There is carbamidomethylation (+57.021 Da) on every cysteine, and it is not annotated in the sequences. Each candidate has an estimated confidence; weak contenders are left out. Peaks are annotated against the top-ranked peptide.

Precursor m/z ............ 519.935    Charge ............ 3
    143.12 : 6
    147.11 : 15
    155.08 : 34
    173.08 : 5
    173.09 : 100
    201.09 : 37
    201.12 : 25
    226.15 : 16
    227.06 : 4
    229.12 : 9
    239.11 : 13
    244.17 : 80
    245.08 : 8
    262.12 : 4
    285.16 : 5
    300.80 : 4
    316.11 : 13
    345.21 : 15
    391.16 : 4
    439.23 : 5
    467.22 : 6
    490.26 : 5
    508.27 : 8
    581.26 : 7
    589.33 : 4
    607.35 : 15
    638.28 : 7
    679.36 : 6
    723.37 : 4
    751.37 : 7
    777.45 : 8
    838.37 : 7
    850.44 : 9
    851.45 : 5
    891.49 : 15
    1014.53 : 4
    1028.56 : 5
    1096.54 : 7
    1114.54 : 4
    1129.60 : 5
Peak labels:
mz,ion
147.11,y1 +K
244.17,y2 +P
345.21,y3 +T
508.27,y4 +Y
607.35,y5 +V
777.45,y7 +GI
891.49,y8 +N
1028.56,y9 +H
1129.60,y10 +T
679.36,y12++ +DI
201.09,b2 +AE
316.11,b3 +D
838.37,b8
226.15,y2-H2O
490.26,y4-H2O
589.33,y5-H2O
467.22,b9-H2O++
173.09,a2
201.12,int(DI-CO)
227.06,int(ED-H2O)
229.12,int(DI)
239.11,int(TH)
245.08,int(ED)
285.16,int(NGI)
Sequence: AEDITHNGIVYTPK (prob. 0.99)
Modified residues: none
Cleavages seen: 12 of 13
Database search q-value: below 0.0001

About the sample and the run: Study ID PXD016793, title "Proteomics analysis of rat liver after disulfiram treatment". The material is from Rattus norvegicus. Sample details: strain: Sprague-Dawley; material: liver; treatment: disulfiram; dose: 100 mg/kg body weight; medium: standard diet; time: 12 weeks. The protease here was trypsin. Spectra were recorded on Q Exactive using HCD fragmentation.